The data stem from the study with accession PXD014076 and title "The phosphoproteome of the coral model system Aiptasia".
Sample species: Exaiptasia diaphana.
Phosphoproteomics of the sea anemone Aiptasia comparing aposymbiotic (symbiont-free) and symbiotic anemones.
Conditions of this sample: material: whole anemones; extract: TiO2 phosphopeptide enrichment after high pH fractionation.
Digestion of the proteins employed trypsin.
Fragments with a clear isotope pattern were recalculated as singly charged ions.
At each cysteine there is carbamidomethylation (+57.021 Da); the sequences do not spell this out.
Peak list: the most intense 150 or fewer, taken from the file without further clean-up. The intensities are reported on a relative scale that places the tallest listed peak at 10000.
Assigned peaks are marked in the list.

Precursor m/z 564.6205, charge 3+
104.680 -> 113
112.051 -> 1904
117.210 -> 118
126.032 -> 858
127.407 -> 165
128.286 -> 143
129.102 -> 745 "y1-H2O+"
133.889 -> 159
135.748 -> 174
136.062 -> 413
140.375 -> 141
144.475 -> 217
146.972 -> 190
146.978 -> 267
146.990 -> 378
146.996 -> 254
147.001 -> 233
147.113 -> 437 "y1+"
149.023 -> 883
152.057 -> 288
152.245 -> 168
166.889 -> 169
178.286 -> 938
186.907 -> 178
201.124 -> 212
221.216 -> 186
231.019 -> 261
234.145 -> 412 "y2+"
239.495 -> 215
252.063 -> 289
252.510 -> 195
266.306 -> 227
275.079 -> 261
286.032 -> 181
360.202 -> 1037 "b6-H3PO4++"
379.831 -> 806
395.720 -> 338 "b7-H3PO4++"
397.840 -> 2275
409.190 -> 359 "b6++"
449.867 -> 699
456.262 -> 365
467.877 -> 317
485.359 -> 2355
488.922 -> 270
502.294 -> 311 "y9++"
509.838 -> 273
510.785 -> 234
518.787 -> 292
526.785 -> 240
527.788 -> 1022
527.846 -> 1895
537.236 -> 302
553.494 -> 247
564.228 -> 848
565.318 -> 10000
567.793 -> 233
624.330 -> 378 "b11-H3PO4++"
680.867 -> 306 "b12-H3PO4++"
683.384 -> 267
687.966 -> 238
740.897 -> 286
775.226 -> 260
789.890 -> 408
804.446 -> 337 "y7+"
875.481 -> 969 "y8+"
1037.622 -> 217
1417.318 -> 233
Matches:
* RIDS(+79.97)HKASQELLSK (99%)
Calculated mass: 1690.8403 Da | Mass error: -0.4 ppm | Observed mass: 1690.840 Da | Stretches of unproven order: R1-H5, S8-L12